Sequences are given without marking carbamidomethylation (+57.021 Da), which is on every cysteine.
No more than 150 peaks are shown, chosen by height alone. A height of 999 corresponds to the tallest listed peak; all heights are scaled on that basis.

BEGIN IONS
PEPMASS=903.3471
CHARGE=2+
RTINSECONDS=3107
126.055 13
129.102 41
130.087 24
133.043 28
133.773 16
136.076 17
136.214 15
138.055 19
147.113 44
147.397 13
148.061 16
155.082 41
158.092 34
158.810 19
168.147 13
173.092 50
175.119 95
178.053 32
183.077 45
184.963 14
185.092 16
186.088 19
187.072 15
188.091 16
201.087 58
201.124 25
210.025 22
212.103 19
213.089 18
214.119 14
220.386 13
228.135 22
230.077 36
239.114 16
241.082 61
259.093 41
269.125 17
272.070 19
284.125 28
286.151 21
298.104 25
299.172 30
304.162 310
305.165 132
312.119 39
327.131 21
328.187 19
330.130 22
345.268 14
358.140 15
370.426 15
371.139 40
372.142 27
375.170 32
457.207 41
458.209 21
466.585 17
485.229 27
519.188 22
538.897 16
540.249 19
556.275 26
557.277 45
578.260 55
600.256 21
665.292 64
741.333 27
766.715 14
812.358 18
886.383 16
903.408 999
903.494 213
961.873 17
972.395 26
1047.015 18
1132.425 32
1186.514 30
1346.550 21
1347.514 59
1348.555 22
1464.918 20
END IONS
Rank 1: EAEEGGTCCFSGENMK (99%)
Modified residues: only the fixed ones
Calculated mass: 1804.6702 Da
Matched intensity: 17%
Bonds covered: 9 of 15
Precursor neutral mass: 1804.680 Da
Order taken from the database: E1-A2, G5-T7, G12-M15
Peak annotations: y6 (665.292), y12 (1347.514), b2 (201.087), y5 (578.260), a2 (173.092), b2-H2O (183.077), y1 (147.113), y1-H2O (129.102), b3-H2O (312.119), y3-NH3 (375.170), y9 (1132.425), imm. C(cam) (133.043), y8 (972.395), y1-NH3 (130.087), b3 (330.130), y7 (812.358)

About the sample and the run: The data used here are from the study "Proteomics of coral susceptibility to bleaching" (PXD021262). Recorded for this sample: organism: Montipora capitata; material: coral tissue and skeletal matrix. Digest: trypsin. MS instrument: Q Exactive | fragmentation: HCD.